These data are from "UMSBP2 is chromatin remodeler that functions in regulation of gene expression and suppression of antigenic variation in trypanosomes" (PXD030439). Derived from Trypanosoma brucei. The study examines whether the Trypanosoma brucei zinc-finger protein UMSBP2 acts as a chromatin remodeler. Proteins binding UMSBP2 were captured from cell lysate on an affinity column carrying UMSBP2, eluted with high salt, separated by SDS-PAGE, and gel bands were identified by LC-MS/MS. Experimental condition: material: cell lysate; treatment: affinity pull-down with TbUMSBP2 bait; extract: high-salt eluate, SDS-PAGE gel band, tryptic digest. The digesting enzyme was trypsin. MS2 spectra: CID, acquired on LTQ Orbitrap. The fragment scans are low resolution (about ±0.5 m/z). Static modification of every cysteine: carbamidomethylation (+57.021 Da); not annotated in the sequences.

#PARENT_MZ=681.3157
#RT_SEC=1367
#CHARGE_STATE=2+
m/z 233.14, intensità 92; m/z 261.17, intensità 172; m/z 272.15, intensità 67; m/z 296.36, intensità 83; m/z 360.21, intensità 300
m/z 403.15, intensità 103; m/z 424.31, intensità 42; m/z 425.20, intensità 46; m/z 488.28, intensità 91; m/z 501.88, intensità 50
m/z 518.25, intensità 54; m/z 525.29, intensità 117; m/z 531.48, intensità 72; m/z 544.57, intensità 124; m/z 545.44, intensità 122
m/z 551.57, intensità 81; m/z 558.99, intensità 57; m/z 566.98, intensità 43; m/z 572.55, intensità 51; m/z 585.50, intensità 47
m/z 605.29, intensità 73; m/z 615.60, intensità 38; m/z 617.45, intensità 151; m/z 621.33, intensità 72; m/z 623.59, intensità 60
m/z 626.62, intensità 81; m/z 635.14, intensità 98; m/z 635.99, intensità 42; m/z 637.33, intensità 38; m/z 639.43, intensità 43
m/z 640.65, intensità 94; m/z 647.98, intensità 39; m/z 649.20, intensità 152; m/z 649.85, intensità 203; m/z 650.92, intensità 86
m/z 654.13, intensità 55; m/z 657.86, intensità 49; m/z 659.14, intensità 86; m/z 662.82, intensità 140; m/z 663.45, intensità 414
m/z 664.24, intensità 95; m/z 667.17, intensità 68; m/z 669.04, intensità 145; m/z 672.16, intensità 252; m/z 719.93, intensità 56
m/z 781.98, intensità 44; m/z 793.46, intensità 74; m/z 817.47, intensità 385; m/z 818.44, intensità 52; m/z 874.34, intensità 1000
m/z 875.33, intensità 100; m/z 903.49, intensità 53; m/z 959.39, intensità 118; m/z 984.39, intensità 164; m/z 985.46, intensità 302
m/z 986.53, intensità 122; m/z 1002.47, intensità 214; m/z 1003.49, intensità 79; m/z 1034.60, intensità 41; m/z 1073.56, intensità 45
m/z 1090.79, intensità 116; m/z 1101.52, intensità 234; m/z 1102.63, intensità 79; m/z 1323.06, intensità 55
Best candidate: M[Oxidation]IVQGPDSDMPR (0.99)
Chemical formula: C55H92N16O20S2; Error: +3.9 ppm; Explained intensity: 55%; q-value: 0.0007; Protein's organism: Trypanosoma brucei; Measured neutral mass: 1360.617 Da
Peak labels:
ion	m/z
a2	233.14
b2	261.17
y2	272.15
b3	360.21
y3	403.15
b4	488.28
y9 2+	501.88
y4	518.25
y10 2+	551.57
y5	605.29
p-H2O 2+	672.16
y7	817.47
y7 iso1	818.44
y8	874.34
y8 iso1	875.33
b9	959.39
y9-H2O	984.39
y9-NH3	985.46
y9-NH3 iso1	986.53
y9	1002.47
y9 iso1	1003.49
b10-NH3	1073.56
y10	1101.52
y10 iso1	1102.63